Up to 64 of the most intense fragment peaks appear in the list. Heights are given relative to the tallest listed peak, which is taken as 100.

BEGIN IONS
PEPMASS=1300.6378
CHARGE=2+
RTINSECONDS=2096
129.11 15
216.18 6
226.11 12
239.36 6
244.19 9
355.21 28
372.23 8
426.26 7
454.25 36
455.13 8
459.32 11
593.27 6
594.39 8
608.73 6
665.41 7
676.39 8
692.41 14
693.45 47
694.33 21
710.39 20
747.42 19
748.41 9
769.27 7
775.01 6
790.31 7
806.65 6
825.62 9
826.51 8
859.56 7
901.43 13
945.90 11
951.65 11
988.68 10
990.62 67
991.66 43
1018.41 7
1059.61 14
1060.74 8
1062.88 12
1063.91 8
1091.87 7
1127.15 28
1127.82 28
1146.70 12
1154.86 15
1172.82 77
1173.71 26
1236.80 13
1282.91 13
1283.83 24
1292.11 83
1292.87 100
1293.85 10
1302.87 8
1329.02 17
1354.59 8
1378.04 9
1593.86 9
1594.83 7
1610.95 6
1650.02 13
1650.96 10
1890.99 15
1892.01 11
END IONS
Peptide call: QKPQEVPQENGMEDPSISFSKPK, probability 0.99
Mods: none; Elemental formula: C112H178N30O39S; Precursor error: +0.9 ppm; Explained intensity: 54%; Bonds covered: 10 of 22; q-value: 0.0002; Source protein: Nucleolar protein 56 (NOP56, O00567); Location: 485-507; Order not fixed by the main ion series: P3-V6, P7-E9, N10-D14, P15-S16, S18-F19, P22-K23
What each peak is: 244.19: y2 | 372.23: y3 | 459.32: y4 | 693.45: y6 | 806.65: y7 | 990.62: y9 | 769.27: y14^2 | 1890.99: y17 | 1172.82: y21^2 | 1236.80: y22^2 | 710.39: b6 | 1610.95: b14 | 129.11: y1-H2O | 226.11: y2-H2O | 355.21: y3-NH3 | 676.39: y6-NH3 | 608.73: y11-H2O^2 | 239.36: b2-H2O | 593.27: b5-H2O | 594.39: b5-NH3 | 692.41: b6-H2O | 790.31: b7-NH3 | 1593.86: b14-NH3 | 454.25: a4 | 1292.11: prec-H2O^2 | 694.33: y6 isotope | 991.66: y9 isotope | 1594.83: b14-NH3 isotope | 1892.01: y17 isotope

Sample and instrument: The origin of the sample is Homo sapiens. The study asks which proteins associate with the CTP synthetase CTPS1. GFP-tagged CTPS1 or GFP alone was stably expressed in CTPS1-knockout HEK293T cells and pulled down with anti-GFP beads for interactor identification by LC-MS/MS, with four independent samples per bait. Sample conditions: strain: HEK293T; material: cells; extract: GFP-Trap immunoprecipitate, on-bead tryptic digest. The enzyme used for digestion was trypsin. The measurements used Orbitrap Fusion as the mass spectrometer and HCD for fragmentation. Fragment masses are of low resolution, good to about 0.5 m/z.